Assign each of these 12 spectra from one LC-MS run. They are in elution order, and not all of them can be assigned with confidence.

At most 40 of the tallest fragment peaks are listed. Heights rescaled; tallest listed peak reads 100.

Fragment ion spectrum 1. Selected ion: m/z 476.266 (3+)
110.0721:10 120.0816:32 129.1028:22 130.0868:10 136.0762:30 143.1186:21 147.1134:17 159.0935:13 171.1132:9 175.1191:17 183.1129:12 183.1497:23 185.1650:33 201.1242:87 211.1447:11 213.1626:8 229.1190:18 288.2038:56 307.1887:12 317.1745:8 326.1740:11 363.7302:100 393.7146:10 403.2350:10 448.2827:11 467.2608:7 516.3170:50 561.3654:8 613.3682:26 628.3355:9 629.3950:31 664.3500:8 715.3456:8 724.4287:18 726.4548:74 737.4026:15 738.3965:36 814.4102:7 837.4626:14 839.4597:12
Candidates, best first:
* VAEK(+14.02)EGWPLDIR (55%)
* VAEKE(+14.02)GWPLDIR (20%)
* VAE(+14.02)KEGWPLDIR (20%)
Taxon: Homo sapiens
Identified fragments for the first candidate:
110.0721 10 ?
120.0816 32 ?
129.1028 22 ?
130.0868 10 ?
136.0762 30 ?
143.1186 21 a2
147.1134 17 ?
159.0935 13 immonium W
171.1132 9 b2
175.1191 17 y1
183.1129 12 ?
183.1497 23 ?
185.1650 33 ?
201.1242 87 ?
211.1447 11 ?
213.1626 8 ?
229.1190 18 ?
288.2038 56 y2
307.1887 12 y5++
317.1745 8 ?
326.1740 11 int. PLD
363.7302 100 ?
393.7146 10 ?
403.2350 10 y3
448.2827 11 ?
467.2608 7 ?
516.3170 50 y4
561.3654 8 ?
613.3682 26 y5
628.3355 9 b6
629.3950 31 ?
664.3500 8 y11++
715.3456 8 ?
724.4287 18 ?
726.4548 74 ?
737.4026 15 ?
738.3965 36 ?
814.4102 7 b7
837.4626 14 ?
839.4597 12 ?

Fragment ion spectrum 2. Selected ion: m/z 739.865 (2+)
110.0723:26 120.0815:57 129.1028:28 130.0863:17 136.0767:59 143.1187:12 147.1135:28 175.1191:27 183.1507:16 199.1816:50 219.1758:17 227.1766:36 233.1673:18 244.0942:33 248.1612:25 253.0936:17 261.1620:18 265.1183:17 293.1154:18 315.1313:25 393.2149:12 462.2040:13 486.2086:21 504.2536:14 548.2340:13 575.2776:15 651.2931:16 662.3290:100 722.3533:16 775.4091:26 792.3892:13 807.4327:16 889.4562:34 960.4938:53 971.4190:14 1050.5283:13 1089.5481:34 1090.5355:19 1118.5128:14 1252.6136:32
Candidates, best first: unknown

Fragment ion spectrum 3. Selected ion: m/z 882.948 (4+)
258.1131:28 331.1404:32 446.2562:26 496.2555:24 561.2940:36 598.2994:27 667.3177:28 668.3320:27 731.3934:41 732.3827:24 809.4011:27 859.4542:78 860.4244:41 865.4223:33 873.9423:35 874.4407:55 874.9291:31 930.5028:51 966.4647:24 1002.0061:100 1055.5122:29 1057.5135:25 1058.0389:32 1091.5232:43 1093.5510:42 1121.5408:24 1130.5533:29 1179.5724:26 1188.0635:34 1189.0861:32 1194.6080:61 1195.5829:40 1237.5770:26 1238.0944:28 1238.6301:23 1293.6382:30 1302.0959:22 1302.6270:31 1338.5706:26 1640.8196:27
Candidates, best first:
* (+57.02)-WSGPLSLQEVDEQPQHPLHVTYAGAAVDELGK (35%)
Identified fragments:
258.1131 28 ?
331.1404 32 b2
446.2562 26 y4
496.2555 24 ?
561.2940 36 y5
598.2994 27 b5
667.3177 28 b6-H2O
668.3320 27 ?
731.3934 41 y7
732.3827 24 ?
809.4011 27 ?
859.4542 78 y9
860.4244 41 ?
865.4223 33 ?
873.9423 35 ?
874.4407 55 ?
874.9291 31 ?
930.5028 51 y10
966.4647 24 ?
1002.0061 100 y19++
1055.5122 29 b9
1057.5135 25 ?
1058.0389 32 ?
1091.5232 43 ?
1093.5510 42 y11
1121.5408 24 ?
1130.5533 29 y21++
1179.5724 26 y22-NH3++
1188.0635 34 y22++
1189.0861 32 ?
1194.6080 61 y12
1195.5829 40 ?
1237.5770 26 ?
1238.0944 28 ?
1238.6301 23 ?
1293.6382 30 y24-NH3++
1302.0959 22 ?
1302.6270 31 ?
1338.5706 26 ?
1640.8196 27 ?

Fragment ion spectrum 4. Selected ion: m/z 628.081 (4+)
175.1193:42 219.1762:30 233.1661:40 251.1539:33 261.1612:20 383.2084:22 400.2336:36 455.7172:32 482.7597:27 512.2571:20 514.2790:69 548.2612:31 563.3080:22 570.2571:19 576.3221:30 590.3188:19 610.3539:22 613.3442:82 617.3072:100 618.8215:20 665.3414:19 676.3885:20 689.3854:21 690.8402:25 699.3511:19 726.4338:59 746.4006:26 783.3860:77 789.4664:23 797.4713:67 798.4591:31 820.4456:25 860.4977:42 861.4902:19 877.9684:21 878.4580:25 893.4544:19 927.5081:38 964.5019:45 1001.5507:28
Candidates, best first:
* HLISTH(+57.02)FAPGDFQGFALVNPQR (60%)
* (+57.02)-HLISTHFAPGDFQGFALVNPQR (5%)
Identified fragments for the first candidate:
175.1193 42 y1
219.1762 30 ?
233.1661 40 ?
251.1539 33 b2
261.1612 20 ?
383.2084 22 y3-NH3
400.2336 36 y3
455.7172 32 ?
482.7597 27 b8++
512.2571 20 ?
514.2790 69 y4
548.2612 31 ?
563.3080 22 ?
570.2571 19 ?
576.3221 30 ?
590.3188 19 ?
610.3539 22 ?
613.3442 82 y5
617.3072 100 b11++
618.8215 20 ?
665.3414 19 ?
676.3885 20 ?
689.3854 21 ?
690.8402 25 b12++
699.3511 19 ?
726.4338 59 y6
746.4006 26 b6
783.3860 77 b14++
789.4664 23 ?
797.4713 67 y7
798.4591 31 ?
820.4456 25 ?
860.4977 42 ?
861.4902 19 ?
877.9684 21 ?
878.4580 25 ?
893.4544 19 b7
927.5081 38 y8-NH3
964.5019 45 b8
1001.5507 28 y9

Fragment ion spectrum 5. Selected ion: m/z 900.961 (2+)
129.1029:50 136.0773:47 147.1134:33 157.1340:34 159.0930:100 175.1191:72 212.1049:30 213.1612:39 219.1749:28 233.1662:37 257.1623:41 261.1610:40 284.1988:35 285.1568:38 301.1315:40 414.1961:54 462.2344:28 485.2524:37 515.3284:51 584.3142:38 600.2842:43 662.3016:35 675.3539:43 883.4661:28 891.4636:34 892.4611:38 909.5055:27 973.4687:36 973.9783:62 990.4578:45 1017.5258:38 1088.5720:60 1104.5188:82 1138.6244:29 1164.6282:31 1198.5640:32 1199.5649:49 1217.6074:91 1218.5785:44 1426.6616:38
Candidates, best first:
* AIWNVINWENVTE(+57.02)R (75%)
Identified fragments:
129.1029 50 ?
136.0773 47 ?
147.1134 33 ?
157.1340 34 a2
159.0930 100 immonium W
175.1191 72 y1
212.1049 30 ?
213.1612 39 ?
219.1749 28 ?
233.1662 37 ?
257.1623 41 ?
261.1610 40 ?
284.1988 35 ?
285.1568 38 ?
301.1315 40 ?
414.1961 54 ?
462.2344 28 y3
485.2524 37 b4
515.3284 51 ?
584.3142 38 b5
600.2842 43 y9-H2O++
662.3016 35 ?
675.3539 43 y5
883.4661 28 ?
891.4636 34 ?
892.4611 38 p-NH3++
909.5055 27 ?
973.4687 36 ?
973.9783 62 ?
990.4578 45 y7
1017.5258 38 ?
1088.5720 60 ?
1104.5188 82 y8
1138.6244 29 ?
1164.6282 31 ?
1198.5640 32 ?
1199.5649 49 y9-H2O
1217.6074 91 y9
1218.5785 44 ?
1426.6616 38 ?

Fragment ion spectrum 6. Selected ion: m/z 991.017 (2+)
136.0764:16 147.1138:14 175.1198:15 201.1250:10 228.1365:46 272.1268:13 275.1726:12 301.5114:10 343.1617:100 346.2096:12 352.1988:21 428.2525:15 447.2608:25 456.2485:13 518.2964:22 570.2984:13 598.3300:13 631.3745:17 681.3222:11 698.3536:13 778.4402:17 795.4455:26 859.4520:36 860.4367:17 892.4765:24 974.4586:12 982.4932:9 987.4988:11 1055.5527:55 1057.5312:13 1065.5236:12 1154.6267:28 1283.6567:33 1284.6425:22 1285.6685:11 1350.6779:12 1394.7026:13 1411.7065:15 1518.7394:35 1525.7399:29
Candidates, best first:
* AK(+27.99)DINQEVYNFLATAGAK (85%)
Chemical formula: C88H137N23O29
Taxon: Homo sapiens
Identified fragments:
136.0764 16 immonium Y
147.1138 14 y1
175.1198 15 ?
201.1250 10 y2-NH3
228.1365 46 b2
272.1268 13 int. K(+27.99)D
275.1726 12 y3
301.5114 10 ?
343.1617 100 b3
346.2096 12 y4
352.1988 21 ?
428.2525 15 a4
447.2608 25 y5
456.2485 13 b4
518.2964 22 y6
570.2984 13 b5
598.3300 13 ?
631.3745 17 y7
681.3222 11 b6-NH3
698.3536 13 b6
778.4402 17 y8
795.4455 26 ?
859.4520 36 ?
860.4367 17 ?
892.4765 24 y9
974.4586 12 ?
982.4932 9 p-NH3++
987.4988 11 ?
1055.5527 55 y10
1057.5312 13 ?
1065.5236 12 ?
1154.6267 28 y11
1283.6567 33 y12
1284.6425 22 ?
1285.6685 11 ?
1350.6779 12 ?
1394.7026 13 y13-NH3
1411.7065 15 y13
1518.7394 35 ?
1525.7399 29 y14

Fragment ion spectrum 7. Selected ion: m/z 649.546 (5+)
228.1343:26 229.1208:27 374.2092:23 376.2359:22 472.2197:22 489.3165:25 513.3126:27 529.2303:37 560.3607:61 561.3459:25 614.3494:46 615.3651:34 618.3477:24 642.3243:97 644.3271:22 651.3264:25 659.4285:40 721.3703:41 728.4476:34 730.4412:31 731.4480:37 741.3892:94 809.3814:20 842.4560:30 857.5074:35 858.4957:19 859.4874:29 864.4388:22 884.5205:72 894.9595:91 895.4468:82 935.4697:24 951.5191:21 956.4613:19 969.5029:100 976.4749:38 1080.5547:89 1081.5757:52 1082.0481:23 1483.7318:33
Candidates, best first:
* RAEDGIVLDLPLYPAHPQDFHEVE(+14.02)DLIK (15%)
* RAEDGIVLDLPLYPAHPQDFHEVED(+14.02)LIK (15%)
* RAEDGIVLDLPLYPAHPQDFHEVEDLIK(+14.02) (5%)
Identified fragments for the first candidate:
228.1343 26 ?
229.1208 27 int. LD
374.2092 23 int. PLY
376.2359 22 ?
472.2197 22 b4
489.3165 25 ?
513.3126 27 ?
529.2303 37 b5
560.3607 61 ?
561.3459 25 ?
614.3494 46 y5-NH3
615.3651 34 ?
618.3477 24 ?
642.3243 97 b6
644.3271 22 ?
651.3264 25 y16+++
659.4285 40 ?
721.3703 41 y18+++
728.4476 34 ?
730.4412 31 y6
731.4480 37 ?
741.3892 94 b7
809.3814 20 ?
842.4560 30 y7-NH3
857.5074 35 ?
858.4957 19 ?
859.4874 29 y7
864.4388 22 ?
884.5205 72 ?
894.9595 91 y15++
895.4468 82 ?
935.4697 24 ?
951.5191 21 ?
956.4613 19 ?
969.5029 100 b9
976.4749 38 y16++
1080.5547 89 ?
1081.5757 52 ?
1082.0481 23 ?
1483.7318 33 y12

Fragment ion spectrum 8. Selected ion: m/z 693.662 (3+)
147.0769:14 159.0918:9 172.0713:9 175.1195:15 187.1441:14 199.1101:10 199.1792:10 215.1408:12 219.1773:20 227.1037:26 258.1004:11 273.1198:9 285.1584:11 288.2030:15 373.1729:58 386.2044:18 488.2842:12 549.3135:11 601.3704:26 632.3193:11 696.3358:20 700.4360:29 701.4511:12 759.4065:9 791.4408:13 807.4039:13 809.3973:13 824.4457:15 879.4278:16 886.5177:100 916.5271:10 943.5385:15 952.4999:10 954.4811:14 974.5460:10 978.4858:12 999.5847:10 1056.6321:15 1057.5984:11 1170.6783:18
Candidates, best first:
* FVTTE(+14.02)FEPC(+57.02)FDAADFIR (20%)
* FVTTEFE(+14.02)PC(+57.02)FDAADFIR (20%)
Identified fragments for the first candidate:
147.0769 14 ?
159.0918 9 ?
172.0713 9 ?
175.1195 15 y1
187.1441 14 ?
199.1101 10 ?
199.1792 10 ?
215.1408 12 ?
219.1773 20 ?
227.1037 26 ?
258.1004 11 ?
273.1198 9 ?
285.1584 11 ?
288.2030 15 y2
373.1729 58 ?
386.2044 18 ?
488.2842 12 ?
549.3135 11 ?
601.3704 26 ?
632.3193 11 ?
696.3358 20 ?
700.4360 29 ?
701.4511 12 ?
759.4065 9 ?
791.4408 13 ?
807.4039 13 y7
809.3973 13 ?
824.4457 15 ?
879.4278 16 ?
886.5177 100 ?
916.5271 10 ?
943.5385 15 ?
952.4999 10 ?
954.4811 14 y8
974.5460 10 ?
978.4858 12 ?
999.5847 10 ?
1056.6321 15 ?
1057.5984 11 ?
1170.6783 18 ?

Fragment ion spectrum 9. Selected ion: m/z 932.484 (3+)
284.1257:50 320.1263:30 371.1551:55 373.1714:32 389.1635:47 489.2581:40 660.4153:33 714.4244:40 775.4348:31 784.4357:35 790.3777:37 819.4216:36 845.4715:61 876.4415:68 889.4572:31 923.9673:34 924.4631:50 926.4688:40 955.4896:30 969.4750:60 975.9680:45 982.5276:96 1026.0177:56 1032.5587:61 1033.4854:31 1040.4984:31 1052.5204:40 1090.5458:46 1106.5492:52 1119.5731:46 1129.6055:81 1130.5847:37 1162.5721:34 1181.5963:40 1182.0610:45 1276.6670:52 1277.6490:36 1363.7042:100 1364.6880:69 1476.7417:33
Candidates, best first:
* ETAAVIFLHGLGDTGH(+57.02)SWADALSTIR (25%)
* ETAAVIFLH(+57.02)GLGDTGHSWADALSTIR (10%)
Identified fragments for the first candidate:
284.1257 50 b3-H2O
320.1263 30 ?
371.1551 55 ?
373.1714 32 b4
389.1635 47 ?
489.2581 40 ?
660.4153 33 y6
714.4244 40 ?
775.4348 31 y7
784.4357 35 ?
790.3777 37 ?
819.4216 36 ?
845.4715 61 b8
876.4415 68 ?
889.4572 31 y25+++
923.9673 34 ?
924.4631 50 ?
926.4688 40 p-H2O+++
955.4896 30 ?
969.4750 60 ?
975.9680 45 y18++
982.5276 96 b9
1026.0177 56 ?
1032.5587 61 y9
1033.4854 31 ?
1040.4984 31 ?
1052.5204 40 ?
1090.5458 46 ?
1106.5492 52 ?
1119.5731 46 y10
1129.6055 81 ?
1130.5847 37 ?
1162.5721 34 y21++
1181.5963 40 ?
1182.0610 45 ?
1276.6670 52 ?
1277.6490 36 ?
1363.7042 100 ?
1364.6880 69 ?
1476.7417 33 ?

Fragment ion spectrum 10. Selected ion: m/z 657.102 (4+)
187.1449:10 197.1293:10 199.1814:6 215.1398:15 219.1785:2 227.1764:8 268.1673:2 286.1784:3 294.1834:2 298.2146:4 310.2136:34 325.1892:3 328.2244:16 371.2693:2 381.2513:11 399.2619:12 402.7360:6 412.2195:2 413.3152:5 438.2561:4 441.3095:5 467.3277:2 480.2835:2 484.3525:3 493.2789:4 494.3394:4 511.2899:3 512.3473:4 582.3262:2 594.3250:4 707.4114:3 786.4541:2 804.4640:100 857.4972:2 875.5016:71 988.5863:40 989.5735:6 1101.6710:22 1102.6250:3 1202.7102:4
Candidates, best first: no peptide assigned

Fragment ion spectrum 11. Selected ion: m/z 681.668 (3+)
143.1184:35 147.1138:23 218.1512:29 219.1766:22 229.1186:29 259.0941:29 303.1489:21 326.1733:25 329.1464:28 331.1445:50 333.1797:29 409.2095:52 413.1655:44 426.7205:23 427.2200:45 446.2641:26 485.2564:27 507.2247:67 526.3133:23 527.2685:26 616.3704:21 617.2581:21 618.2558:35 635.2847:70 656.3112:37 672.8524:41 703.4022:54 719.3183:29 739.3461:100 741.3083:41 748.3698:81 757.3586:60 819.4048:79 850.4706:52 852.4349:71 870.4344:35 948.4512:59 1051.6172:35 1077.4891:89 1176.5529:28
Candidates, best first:
* (+57.02)-VGDPAEDFGTFFSAVIDAK (65%)
Identified fragments:
143.1184 35 ?
147.1138 23 y1
218.1512 29 y2
219.1766 22 ?
229.1186 29 ?
259.0941 29 ?
303.1489 21 ?
326.1733 25 ?
329.1464 28 b3
331.1445 50 ?
333.1797 29 y3
409.2095 52 ?
413.1655 44 ?
426.7205 23 ?
427.2200 45 ?
446.2641 26 y4
485.2564 27 ?
507.2247 67 ?
526.3133 23 ?
527.2685 26 ?
616.3704 21 y6
617.2581 21 ?
618.2558 35 ?
635.2847 70 ?
656.3112 37 ?
672.8524 41 ?
703.4022 54 y7
719.3183 29 ?
739.3461 100 ?
741.3083 41 b7
748.3698 81 ?
757.3586 60 ?
819.4048 79 ?
850.4706 52 y8
852.4349 71 ?
870.4344 35 ?
948.4512 59 ?
1051.6172 35 ?
1077.4891 89 ?
1176.5529 28 ?

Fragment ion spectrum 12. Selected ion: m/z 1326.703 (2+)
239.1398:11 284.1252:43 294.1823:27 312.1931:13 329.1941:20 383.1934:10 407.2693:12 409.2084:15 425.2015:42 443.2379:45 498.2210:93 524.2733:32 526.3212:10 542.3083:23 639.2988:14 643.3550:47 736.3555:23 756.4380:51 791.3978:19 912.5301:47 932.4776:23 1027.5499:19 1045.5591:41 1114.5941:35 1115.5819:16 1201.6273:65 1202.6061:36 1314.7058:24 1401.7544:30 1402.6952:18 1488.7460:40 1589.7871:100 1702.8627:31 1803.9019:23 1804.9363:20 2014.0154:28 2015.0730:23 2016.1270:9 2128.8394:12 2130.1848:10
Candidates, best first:
* (+27.99)-IPADVDPLTITSSLSSDGVLTVNGPR (90%)
Chemical formula: C114H190N30O42
Taxon: Homo sapiens
Identified fragments:
239.1398 11 b2
284.1252 43 int. PAD
294.1823 27 int. PLT-H2O
312.1931 13 int. PLT
329.1941 20 y3
383.1934 10 int. PADV
407.2693 12 ?
409.2084 15 ?
425.2015 42 b4
443.2379 45 y4
498.2210 93 int. PADVD
524.2733 32 b5
526.3212 10 int. PLTIT
542.3083 23 y5
639.2988 14 b6
643.3550 47 y6
736.3555 23 b7
756.4380 51 y7
791.3978 19 ?
912.5301 47 y9
932.4776 23 b9-H2O
1027.5499 19 y10
1045.5591 41 b10-H2O
1114.5941 35 y11
1115.5819 16 ?
1201.6273 65 y12
1202.6061 36 ?
1314.7058 24 y13
1401.7544 30 y14
1402.6952 18 ?
1488.7460 40 y15
1589.7871 100 ?
1702.8627 31 ?
1803.9019 23 ?
1804.9363 20 ?
2014.0154 28 ?
2015.0730 23 ?
2016.1270 9 ?
2128.8394 12 ?
2130.1848 10 ?

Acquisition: The sample was taken from Homo sapiens. Pediatric focal segmental glomerulosclerosis patients were compared by steroid response to find proteins and pathways linked to steroid resistance. Formalin-fixed paraffin-embedded renal biopsies from steroid-sensitive and steroid-resistant patients were profiled by label-free LC-MS/MS proteomics. Sample details: material: kidney biopsy, formalin-fixed paraffin-embedded; clinical group: focal segmental glomerulosclerosis (children). Protease used: trypsin. Mass spectrometer: Q Exactive HF. Fragmentation method: HCD.